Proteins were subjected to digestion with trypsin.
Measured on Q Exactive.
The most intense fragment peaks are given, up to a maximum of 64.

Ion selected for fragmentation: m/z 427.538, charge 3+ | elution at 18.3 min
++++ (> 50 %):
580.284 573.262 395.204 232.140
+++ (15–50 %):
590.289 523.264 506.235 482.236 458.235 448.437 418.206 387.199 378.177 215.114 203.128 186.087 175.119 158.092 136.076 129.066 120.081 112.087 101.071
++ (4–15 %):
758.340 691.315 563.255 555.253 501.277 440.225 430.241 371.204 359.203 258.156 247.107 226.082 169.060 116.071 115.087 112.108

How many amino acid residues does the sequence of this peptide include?
Its length is 11 residues.

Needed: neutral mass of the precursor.
It is 1279.592 Da, since (m/z − 1.00728) × 3 gives that value.

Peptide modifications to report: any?
No, there is none to report.

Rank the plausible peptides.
{"RTEADQGQYGR": 0.99}

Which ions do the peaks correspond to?
- 175.12: y1
- 232.14: y2
- 395.20: y3
- 523.26: y4
- 580.28: y5
- 258.16: b2
- 387.20: b3
- 458.24: b4
- 573.26: b5
- 758.34: b7
- 158.09: y1-17
- 215.11: y2-17
- 378.18: y3-17
- 506.24: y4-17
- 563.26: y5-17
- 691.32: y6-17
- 440.23: b4-18
- 555.25: b5-18
- 359.20: a3
- 430.24: a4
- 186.09: QG internal
- 101.07: imm. Q
- 112.09: imm. R-17
- 136.08: imm. Y